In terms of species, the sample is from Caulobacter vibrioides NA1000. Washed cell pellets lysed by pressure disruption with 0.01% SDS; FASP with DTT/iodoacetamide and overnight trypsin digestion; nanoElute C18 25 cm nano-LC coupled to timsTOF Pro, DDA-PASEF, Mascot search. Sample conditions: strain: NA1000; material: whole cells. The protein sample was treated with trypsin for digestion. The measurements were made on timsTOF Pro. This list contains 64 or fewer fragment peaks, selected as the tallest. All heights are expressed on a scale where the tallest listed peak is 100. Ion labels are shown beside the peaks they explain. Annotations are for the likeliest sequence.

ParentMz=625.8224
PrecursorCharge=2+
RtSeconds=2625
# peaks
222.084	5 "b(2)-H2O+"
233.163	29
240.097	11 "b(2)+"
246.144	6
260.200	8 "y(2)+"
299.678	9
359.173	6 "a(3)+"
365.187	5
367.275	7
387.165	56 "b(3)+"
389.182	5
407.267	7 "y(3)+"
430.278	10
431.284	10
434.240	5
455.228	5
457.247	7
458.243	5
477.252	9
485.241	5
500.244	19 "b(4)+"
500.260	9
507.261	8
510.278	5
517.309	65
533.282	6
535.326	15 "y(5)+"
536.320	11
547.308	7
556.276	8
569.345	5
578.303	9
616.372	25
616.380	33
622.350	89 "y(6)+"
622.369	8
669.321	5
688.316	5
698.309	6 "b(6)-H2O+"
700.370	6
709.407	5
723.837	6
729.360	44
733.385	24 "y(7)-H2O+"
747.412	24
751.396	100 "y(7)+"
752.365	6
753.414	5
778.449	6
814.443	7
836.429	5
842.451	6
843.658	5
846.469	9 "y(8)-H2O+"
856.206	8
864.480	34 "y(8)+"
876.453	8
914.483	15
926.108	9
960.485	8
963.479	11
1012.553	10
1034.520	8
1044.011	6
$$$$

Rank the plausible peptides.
{"[-17.0265]-QQFLESGAFLK": "very strong, 99%"}
Probable second peptide in the scan: AGLKPM[+15.9949]DLASEMVSALAR (3+), giving y(4)+ 430.278; y(5)+ 517.309; y(6)+ 616.372; b(7)+ 729.360; y(7)+ 747.412; y(8)+ 876.453; y(10)+ 1034.520